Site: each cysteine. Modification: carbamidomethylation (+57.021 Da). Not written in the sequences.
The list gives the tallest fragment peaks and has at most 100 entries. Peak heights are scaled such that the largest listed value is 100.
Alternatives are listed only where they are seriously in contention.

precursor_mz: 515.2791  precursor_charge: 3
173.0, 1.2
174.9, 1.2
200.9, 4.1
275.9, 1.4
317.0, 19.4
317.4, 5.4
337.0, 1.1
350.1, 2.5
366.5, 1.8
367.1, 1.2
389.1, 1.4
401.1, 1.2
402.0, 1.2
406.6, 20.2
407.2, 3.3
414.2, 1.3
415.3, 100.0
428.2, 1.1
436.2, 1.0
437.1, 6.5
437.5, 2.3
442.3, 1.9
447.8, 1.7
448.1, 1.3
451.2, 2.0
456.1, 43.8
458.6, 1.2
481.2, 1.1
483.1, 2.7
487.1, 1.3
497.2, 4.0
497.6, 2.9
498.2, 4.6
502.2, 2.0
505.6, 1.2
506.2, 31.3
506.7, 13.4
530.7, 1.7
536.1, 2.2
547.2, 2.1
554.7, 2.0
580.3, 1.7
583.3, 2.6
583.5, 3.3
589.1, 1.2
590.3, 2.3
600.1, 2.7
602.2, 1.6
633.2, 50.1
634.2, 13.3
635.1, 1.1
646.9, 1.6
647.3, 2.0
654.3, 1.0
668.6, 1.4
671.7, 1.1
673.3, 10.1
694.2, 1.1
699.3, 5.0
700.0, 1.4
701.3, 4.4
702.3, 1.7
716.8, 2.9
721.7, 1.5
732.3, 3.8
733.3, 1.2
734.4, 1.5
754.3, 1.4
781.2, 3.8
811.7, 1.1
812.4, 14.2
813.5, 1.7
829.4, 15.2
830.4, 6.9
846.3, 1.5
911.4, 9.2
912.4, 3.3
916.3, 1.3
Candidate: RADQEVLVPVFDR [99%]
Mods: none
Molecular formula: C68H110N20O21
Error: +0.0 ppm
Explained intensity: 42%
Cleavages seen: 6 of 12
Source protein: Nucleoside triphosphate hydrolase (HLI17_32810, A0A7Y2W965)
Neutral mass: 1542.815 Da
Order not shown by the fragments: R1-E5, F11-R13
Fragment matches: y5 at 633.2 | b8++ at 456.1 | b7++ at 406.6 | y5++ at 317.0 | b7 at 812.4 | y5 isotope at 634.2 | b8 at 911.4 | y3 at 437.1 | b6 at 699.3 | y6 at 732.3 | b8 isotope at 912.4 | b5 at 600.1 | b5-NH3 at 583.3 | b6++ at 350.1 | y4 at 536.1 | b7 isotope at 813.5 | y6 isotope at 733.3

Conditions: The sample originates from Rhizobium cf. leguminosarum. Sample details: material: whole cell lysate; treatment: sulfoquinovose. Proteins were subjected to digestion with trypsin. Fragmentation: CID; instrument: LTQ Orbitrap Elite. MS2 resolution: low (0.5 m/z tolerance).